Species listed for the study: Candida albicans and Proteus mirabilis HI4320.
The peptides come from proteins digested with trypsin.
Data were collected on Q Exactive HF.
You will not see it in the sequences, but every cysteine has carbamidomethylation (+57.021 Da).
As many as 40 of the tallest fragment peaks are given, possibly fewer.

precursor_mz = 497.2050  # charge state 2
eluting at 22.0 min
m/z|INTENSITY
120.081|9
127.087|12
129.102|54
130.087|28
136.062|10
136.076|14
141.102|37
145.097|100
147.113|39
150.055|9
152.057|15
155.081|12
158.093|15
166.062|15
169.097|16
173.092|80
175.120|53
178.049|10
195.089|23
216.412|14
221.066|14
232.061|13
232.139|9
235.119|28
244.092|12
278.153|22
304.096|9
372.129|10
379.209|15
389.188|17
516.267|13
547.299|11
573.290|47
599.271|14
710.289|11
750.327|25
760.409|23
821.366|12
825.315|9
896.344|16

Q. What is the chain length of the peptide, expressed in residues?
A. A total of 9 residues.

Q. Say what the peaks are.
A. y1 147.113, y2 278.153, y6 710.289, y7 825.315, y8 896.344, b2 169.097, y1-18 129.102, y1-17 130.087, y3-18 389.188, a2 141.102, internal ADG 244.092, internal DGM 304.096

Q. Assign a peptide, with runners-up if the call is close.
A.
  PADGMDEMK	0.99

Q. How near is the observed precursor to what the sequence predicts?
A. Against the calculated m/z of 497.2044, the error is +1.1 ppm.

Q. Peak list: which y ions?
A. y1, y2, y6, y7 and y8.

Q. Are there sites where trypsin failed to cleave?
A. Missed sites: 0.

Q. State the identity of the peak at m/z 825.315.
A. What appears at m/z 825.315 is y7, namely the last 7 residues (DGMDEMK), charge 1+.